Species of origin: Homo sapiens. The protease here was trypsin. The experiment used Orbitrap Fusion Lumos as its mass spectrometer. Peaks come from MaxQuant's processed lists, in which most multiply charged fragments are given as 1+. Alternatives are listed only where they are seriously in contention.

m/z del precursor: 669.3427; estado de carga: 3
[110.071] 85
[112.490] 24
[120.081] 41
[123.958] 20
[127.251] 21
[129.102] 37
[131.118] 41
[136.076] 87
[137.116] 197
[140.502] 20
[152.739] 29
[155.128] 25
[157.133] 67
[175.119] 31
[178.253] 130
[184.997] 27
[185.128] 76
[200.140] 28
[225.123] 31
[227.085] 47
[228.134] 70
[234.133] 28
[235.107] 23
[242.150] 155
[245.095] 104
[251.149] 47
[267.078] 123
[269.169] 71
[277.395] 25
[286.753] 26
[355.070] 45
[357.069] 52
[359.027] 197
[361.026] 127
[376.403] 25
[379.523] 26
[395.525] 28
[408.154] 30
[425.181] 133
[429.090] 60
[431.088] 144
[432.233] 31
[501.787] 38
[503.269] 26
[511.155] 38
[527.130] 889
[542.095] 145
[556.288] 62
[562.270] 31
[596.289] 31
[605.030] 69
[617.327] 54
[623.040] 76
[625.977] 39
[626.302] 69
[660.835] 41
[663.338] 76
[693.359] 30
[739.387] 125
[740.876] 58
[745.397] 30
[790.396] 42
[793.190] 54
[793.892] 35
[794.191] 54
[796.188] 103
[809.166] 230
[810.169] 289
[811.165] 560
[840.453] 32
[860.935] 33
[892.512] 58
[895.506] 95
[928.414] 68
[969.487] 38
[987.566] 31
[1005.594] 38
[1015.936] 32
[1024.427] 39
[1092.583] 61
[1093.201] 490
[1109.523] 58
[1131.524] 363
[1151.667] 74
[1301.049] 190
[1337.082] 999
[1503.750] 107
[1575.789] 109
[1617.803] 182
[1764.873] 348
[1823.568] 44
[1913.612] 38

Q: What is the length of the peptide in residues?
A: Its length is 16 residues.

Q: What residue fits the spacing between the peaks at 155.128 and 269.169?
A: Between the peaks lies a gap of 114.041, matching asparagine (N), for which the residue mass is 114.043.

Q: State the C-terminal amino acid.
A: The residue is lysine (K).

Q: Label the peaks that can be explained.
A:
155.128 y1 +K(+8)
269.169 y2 +N
432.233 y3 +Y
503.269 y4 +A
745.397 y6 +LE
1131.524 y9 +PEC(cam)
740.876 y12++ +NVK(+8)
1617.803 y13 +H
1764.873 y14 +F
242.150 b2 +LQ
739.387 b6
1503.750 b12
137.116 y1-H2O
225.123 b2-NH3
663.338 parent-H2O+++
110.071 immonium H
120.081 immonium F
136.076 immonium Y

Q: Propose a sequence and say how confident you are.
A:
1) LQFHNVK(+8)PEC(cam)LEAYNK(+8) [99%]

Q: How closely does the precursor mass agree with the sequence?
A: Theoretical m/z = 669.3427, thus error = 0.0 ppm.

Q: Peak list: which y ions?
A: y1, y2, y3, y4, y6, y9, y12, y13 and y14.

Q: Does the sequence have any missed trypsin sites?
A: None.